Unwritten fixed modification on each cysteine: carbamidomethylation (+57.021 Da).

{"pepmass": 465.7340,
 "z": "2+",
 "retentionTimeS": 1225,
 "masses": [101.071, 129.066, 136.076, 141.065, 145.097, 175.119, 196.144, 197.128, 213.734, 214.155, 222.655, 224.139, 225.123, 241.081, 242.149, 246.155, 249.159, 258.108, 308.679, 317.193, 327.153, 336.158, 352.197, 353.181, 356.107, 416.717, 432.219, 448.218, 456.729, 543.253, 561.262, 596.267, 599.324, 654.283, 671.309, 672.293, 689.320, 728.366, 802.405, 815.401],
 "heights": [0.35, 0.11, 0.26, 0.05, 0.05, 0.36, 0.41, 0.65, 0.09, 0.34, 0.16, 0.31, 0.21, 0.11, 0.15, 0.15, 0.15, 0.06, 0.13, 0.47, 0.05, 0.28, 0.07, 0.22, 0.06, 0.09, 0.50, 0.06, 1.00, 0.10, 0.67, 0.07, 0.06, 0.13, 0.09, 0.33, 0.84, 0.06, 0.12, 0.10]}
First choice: QLQEDAAR
Conf.: near certain
Molecular formula: C37H63N13O15 | Precursor mass error: -3.4 ppm | Share of listed intensity explained: 71% | Cleavages seen: 7 of 7 | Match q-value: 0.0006 | Species: Mus musculus | Residues the ladder does not order: none
Fragment assignments: a1 at 101.07, y1 at 175.12, a2 at 214.16, b2-H2O at 224.14, b2-NH3 at 225.12, b2 at 242.15, y2 at 246.16, internal QE at 258.11, y3 at 317.19, y6-H2O^2 at 336.16, b3-H2O at 352.20, b3-NH3 at 353.18, y4 at 432.22, precursor-H2O^2 at 456.73, y5-H2O at 543.25, y5 at 561.26, b5-H2O at 596.27, y6-H2O at 671.31, y6-NH3 at 672.29, y6 at 689.32, y7 at 802.41

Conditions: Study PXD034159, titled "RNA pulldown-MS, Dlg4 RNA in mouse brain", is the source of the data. Sample from Mus musculus. Recorded for this sample: material: brain lysate; extract: RNA pulldown eluate (biotin elution). Peptides were generated by digestion with trypsin. Measurements were performed with Q Exactive HF as the instrument.